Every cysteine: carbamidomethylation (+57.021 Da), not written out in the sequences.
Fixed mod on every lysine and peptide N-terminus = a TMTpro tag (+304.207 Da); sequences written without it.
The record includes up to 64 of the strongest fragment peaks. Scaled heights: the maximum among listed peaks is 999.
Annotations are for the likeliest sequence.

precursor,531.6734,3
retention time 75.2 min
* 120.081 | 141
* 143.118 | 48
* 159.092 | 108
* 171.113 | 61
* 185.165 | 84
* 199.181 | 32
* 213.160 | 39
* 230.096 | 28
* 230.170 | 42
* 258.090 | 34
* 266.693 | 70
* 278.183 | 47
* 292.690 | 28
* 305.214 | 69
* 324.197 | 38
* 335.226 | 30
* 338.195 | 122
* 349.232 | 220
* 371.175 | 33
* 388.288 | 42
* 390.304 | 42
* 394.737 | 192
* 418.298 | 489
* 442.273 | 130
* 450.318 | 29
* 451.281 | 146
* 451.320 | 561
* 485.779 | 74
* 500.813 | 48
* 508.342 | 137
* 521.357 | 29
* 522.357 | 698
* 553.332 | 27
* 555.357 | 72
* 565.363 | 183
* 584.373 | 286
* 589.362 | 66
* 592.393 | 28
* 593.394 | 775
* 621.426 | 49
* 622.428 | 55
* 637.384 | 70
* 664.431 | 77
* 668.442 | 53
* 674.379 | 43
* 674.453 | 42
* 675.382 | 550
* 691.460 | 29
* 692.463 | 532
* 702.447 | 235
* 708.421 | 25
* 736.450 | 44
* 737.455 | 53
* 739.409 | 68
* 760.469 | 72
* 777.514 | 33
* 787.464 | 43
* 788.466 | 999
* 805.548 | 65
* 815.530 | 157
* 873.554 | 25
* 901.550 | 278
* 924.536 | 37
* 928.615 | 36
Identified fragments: [(451.320, "y1"), (522.357, "y2"), (593.394, "y3"), (692.463, "y4"), (805.548, "y5"), (418.298, "b1"), (675.382, "b3"), (788.466, "b4"), (901.550, "b5"), (674.453, "y4-H2O"), (390.304, "a1"), (760.469, "a4"), (873.554, "a5"), (143.118, "internal VA-CO"), (171.113, "internal VA"), (185.165, "internal IV-CO"), (213.160, "internal IV"), (230.096, "internal PC-CO"), (258.090, "internal PC"), (371.175, "internal PCL"), (305.214, "intact tag")]
Proposed peptide: IPCLIVAAK [secure, 99%]
Modifications: only the fixed ones | Error: +0.2 ppm | Matched intensity: 61% | Bonds covered: 7 of 8 | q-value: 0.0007 | Measured neutral mass: 1591.998 Da | Residues the ladder does not order: P2-C3

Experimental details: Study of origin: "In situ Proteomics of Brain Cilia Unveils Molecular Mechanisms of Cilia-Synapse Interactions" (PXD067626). The sample was obtained from Mus musculus. Protease: trypsin. Fragmentation method: HCD.